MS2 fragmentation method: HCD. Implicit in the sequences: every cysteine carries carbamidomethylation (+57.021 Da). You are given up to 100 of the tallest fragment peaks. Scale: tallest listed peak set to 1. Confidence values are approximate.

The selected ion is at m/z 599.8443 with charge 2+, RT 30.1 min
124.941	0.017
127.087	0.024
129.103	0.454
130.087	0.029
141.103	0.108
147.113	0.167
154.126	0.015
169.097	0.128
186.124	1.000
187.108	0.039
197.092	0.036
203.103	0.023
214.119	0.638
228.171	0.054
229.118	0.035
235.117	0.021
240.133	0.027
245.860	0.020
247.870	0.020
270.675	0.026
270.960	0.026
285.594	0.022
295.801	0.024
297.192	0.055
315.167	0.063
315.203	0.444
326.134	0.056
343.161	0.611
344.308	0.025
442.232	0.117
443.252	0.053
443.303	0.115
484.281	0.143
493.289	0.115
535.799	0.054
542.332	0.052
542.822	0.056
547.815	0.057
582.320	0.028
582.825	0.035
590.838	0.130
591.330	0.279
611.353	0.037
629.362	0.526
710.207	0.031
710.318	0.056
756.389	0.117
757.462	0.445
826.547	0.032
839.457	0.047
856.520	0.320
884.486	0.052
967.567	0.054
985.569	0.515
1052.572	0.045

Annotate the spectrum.
129.103  y1-H2O
130.087  y1-NH3
141.103  PA-CO internal
147.113  y1
169.097  PA internal
186.124  a2
197.092  b2-NH3
214.119  b2
228.171  VK internal
229.118  VE internal
297.192  y3-H2O
315.167  a3
315.203  y3
326.134  b3-NH3
343.161  b3
442.232  b4
443.303  y4
484.281  y9-H2O²⁺
493.289  y9²⁺
542.822  y10²⁺
590.838  precursor-H2O²⁺
591.330  precursor-NH3²⁺
611.353  y6-H2O
629.362  y6
756.389  b7
757.462  y7
856.520  y8
884.486  b8
967.567  y9-H2O
985.569  y9
1052.572  b10

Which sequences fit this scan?
NVEVKGEKPAK
Posterior probability: 99%

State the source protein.
Peptidyl-prolyl cis-trans isomerase D (PPID, Q08752), residues 164 to 174.